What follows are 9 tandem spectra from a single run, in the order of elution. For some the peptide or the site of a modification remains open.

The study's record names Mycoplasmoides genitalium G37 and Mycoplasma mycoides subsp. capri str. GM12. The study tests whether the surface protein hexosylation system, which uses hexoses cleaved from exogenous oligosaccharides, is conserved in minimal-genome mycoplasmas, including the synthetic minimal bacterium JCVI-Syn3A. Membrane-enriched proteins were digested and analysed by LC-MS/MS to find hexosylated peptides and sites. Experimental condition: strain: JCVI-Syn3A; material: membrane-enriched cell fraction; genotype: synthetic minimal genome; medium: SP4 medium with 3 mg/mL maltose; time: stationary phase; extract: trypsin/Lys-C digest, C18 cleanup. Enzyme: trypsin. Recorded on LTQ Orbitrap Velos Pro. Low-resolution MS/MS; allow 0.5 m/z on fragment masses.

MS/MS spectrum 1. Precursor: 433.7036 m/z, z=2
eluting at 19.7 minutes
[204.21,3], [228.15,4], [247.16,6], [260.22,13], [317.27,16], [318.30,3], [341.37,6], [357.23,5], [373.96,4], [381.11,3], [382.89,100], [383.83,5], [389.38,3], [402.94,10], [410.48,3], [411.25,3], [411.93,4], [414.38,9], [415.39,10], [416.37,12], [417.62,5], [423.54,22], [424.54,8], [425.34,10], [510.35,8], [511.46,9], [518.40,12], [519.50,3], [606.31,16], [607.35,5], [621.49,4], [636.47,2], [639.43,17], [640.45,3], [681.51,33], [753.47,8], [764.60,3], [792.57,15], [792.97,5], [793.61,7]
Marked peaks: 510.35 = y4, 639.43 = y5, 753.47 = y6, 228.15 = b2, 357.23 = b3, 414.38 = b4, 621.49 = y5-H2O, 640.45 = y5 iso1
Match: INEGYDR [60%]

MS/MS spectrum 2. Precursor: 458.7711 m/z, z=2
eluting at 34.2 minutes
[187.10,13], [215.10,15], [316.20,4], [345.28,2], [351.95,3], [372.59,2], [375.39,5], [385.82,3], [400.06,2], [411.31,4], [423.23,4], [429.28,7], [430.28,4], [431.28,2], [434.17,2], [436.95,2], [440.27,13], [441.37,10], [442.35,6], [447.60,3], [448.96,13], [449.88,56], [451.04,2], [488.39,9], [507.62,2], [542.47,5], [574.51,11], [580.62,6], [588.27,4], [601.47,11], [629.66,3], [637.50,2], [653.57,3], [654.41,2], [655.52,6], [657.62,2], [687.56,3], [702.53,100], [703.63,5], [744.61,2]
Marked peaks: 375.39 = y3, 488.39 = y4, 601.47 = y5, 702.53 = y6, 215.10 = b2, 316.20 = b3, 429.28 = b4, 542.47 = b5, 655.52 = b6, 411.31 = b4-H2O, 637.50 = b6-H2O, 187.10 = a2, 449.88 = precursor-H2O²⁺, 703.63 = y6 iso1
Match: DVTIIIDK [99%]

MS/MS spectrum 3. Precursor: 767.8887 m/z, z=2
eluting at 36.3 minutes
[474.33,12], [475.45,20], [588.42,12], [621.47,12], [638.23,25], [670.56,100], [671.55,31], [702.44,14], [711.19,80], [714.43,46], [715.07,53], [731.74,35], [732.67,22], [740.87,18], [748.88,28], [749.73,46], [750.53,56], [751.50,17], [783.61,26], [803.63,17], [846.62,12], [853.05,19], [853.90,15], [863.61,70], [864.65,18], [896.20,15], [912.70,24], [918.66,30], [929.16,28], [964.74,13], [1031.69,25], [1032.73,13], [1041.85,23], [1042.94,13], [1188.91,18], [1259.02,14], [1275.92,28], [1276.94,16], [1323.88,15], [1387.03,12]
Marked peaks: -
Match: no confident match

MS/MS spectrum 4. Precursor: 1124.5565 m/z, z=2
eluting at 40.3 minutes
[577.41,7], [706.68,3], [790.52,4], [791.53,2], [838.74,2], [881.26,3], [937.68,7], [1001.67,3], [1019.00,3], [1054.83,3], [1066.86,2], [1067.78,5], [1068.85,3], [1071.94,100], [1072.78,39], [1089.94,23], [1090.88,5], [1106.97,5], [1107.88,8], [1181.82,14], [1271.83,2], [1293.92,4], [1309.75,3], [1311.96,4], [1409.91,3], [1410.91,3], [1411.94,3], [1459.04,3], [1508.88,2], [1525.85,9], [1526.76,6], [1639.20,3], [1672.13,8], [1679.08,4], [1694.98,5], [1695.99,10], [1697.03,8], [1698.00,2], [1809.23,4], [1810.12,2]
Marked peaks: 577.41 = y5, 790.52 = y7, 937.68 = y8, 1066.86 = y9, 1181.82 = y10, 1309.75 = y11, 1410.91 = y12, 1525.85 = y13, 1695.99 = y15, 1809.23 = y16, 838.74 = b8, 1067.78 = b10, 1311.96 = b12, 1459.04 = b13, 1672.13 = b15, 1508.88 = y13-NH3, 1679.08 = y15-NH3, 706.68 = b7-NH3, 1293.92 = b12-H2O, 791.53 = y7 iso1, 1068.85 = b10 iso1, 1411.94 = y12 iso1, 1526.76 = y13 iso1, 1697.03 = y15 iso1, 1810.12 = y16 iso1
Match: LVNIIGLDTQN[+0.9840]EFNVDNNSK [80%]; alternatively LVNIIGLDTQ[+0.9840]NEFNVDNNSK [20%]

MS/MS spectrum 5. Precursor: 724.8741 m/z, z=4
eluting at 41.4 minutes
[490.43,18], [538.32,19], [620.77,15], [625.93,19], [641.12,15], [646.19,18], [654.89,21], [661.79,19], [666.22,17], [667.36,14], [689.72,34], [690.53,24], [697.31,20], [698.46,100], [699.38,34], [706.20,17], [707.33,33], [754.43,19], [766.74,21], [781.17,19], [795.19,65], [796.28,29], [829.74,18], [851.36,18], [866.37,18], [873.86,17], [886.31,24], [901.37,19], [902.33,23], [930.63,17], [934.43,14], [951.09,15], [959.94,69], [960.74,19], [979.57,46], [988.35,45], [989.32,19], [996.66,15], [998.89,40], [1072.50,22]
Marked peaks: 538.32 = y4, 754.43 = y6, 901.37 = y7, 766.74 = y12²⁺, 959.94 = y16²⁺, 866.37 = b7, 979.57 = b8, 490.43 = b8²⁺, 934.43 = b16²⁺, 998.89 = b17²⁺, 1072.50 = b18²⁺
Match: [+57.0215]-LKNPDIQIGDTIYKPIEFSEEFSR [40%]; alternatively LKNPDIQIGDTIYK[+57.0215]PIEFSEEFSR [15%]; alternatively LKNPD[+57.0215]IQIGDTIYKPIEFSEEFSR [5%]; alternatively LK[+57.0215]NPDIQIGDTIYKPIEFSEEFSR [5%]

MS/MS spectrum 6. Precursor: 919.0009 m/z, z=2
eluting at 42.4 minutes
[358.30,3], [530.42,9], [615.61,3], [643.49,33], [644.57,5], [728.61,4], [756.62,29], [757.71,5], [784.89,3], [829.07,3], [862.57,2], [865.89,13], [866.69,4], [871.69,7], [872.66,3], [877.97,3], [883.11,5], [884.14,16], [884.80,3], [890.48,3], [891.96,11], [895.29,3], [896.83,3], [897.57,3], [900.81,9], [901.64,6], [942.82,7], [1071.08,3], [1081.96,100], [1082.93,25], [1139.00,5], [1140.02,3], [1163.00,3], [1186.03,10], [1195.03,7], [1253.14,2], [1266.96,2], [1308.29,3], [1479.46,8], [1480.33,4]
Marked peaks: 871.69 = y8, 1081.96 = y10, 1195.03 = y11, 530.42 = b4, 643.49 = b5, 756.62 = b6, 1163.00 = b10, 615.61 = a5, 728.61 = a6, 644.57 = b5 iso1, 872.66 = y8 iso1, 1082.93 = y10 iso1
Match: [+57.0215]-IDDELIPLPVNVDSIK [30%]

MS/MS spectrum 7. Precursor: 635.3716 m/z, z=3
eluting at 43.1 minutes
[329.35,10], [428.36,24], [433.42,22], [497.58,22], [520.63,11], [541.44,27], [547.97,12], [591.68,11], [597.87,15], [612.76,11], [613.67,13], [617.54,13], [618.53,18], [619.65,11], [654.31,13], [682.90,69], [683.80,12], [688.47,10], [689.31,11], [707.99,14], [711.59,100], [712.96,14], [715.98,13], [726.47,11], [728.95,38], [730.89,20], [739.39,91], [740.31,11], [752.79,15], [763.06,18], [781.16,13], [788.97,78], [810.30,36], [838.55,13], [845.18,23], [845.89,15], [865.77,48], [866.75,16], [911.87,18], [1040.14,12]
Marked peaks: 433.42 = y7²⁺, 497.58 = y8²⁺, 547.97 = y9²⁺, 654.31 = y11²⁺, 739.39 = y13²⁺, 845.18 = y15²⁺, 329.35 = b4, 428.36 = b5, 541.44 = b6, 711.59 = b8, 520.63 = b11²⁺, 865.77 = b17²⁺ or y7
Match: SGALVIGIVTKPFIFEGR [99%]

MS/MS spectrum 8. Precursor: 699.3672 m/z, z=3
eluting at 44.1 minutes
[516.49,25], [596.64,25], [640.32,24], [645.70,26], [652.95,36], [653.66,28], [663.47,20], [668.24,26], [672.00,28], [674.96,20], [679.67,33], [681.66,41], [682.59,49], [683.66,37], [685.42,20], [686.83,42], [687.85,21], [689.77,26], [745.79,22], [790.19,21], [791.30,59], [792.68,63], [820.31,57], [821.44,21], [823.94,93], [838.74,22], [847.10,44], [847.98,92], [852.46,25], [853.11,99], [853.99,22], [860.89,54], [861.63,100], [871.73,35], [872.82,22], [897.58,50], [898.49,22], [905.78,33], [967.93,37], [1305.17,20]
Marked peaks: 516.49 = y4, 645.70 = y5, 792.68 = y6, 905.78 = y7, 820.31 = y14²⁺, 596.64 = b12²⁺, 652.95 = b13²⁺, 791.30 = b15²⁺, 838.74 = b16-H2O²⁺
Match: VSGTLPYGTDSLIFEIVER [90%]

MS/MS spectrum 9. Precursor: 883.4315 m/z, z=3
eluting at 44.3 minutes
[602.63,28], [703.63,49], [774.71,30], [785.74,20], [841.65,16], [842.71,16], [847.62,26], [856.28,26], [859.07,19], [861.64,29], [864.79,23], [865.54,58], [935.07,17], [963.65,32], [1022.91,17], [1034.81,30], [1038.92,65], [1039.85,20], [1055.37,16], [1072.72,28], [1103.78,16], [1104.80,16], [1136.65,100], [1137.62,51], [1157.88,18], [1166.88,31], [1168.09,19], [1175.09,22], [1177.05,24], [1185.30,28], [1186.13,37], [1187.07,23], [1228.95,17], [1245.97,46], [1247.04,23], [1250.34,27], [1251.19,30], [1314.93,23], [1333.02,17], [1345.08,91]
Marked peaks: 602.63 = y5, 703.63 = y6, 774.71 = y7, 1038.92 = y9, 1166.88 = y10, 841.65 = b7, 1103.78 = b9, 1022.91 = b18²⁺, 1250.34 = b22²⁺, 1177.05 = b21-H2O²⁺, 1039.85 = y9 iso1
Match: NQEINLEDFAASFQYTATNIVEK picked at isotope +3 [65%]; alternatively N[+0.9840]QEINLEDFAASFQYTATNIVEK picked at isotope +2 [10%]; alternatively NQEIN[+0.9840]LEDFAASFQYTATNIVEK picked at isotope +2 [5%]